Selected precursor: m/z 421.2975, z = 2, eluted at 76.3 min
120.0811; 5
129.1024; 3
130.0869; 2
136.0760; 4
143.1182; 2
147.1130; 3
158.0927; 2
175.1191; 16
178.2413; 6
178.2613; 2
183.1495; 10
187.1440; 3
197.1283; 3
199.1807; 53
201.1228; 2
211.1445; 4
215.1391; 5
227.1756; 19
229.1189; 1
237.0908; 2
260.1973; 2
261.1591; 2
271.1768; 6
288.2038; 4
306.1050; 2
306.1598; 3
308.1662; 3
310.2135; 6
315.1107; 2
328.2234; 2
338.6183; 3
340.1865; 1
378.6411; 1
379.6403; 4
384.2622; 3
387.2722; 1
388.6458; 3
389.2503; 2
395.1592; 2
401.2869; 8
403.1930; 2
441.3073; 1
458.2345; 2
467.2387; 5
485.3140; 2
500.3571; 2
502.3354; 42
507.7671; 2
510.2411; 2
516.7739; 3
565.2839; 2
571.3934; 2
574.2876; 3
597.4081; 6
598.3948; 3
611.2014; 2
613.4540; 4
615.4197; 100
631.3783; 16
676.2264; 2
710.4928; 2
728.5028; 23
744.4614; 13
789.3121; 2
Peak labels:
175.12: y1 +R
288.20: y2 +I
401.29: y3 +L
502.34: y4 +T
615.42: y5 +L
728.50: y6 +L
227.18: b2 +LL
441.31: b4 +LT
158.09: y1-NH3
271.18: y2-NH3
384.26: y3-NH3
485.31: y4-NH3
597.41: y5-H2O
598.39: y5-NH3
710.49: y6-H2O
199.18: a2
187.14: internal LT-CO
197.13: internal LT-H2O
215.14: internal LT
310.21: internal LLT-H2O
328.22: internal LLT
Rank 1: LLLTLIR
Assignment confidence: 0.99
Elemental formula: C40H76N10O9
Monoisotopic mass: 840.5797 Da
Error: +0.9 ppm
Backbone bonds with an ion: 6 of 6
Order not shown by the fragments: none

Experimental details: Source species: Moorella thermoacetica ATCC 39073. Recorded for this sample: strain: ATCC 39073. Protease: trypsin. The spectra come from Orbitrap Fusion Lumos, and fragmentation was by HCD.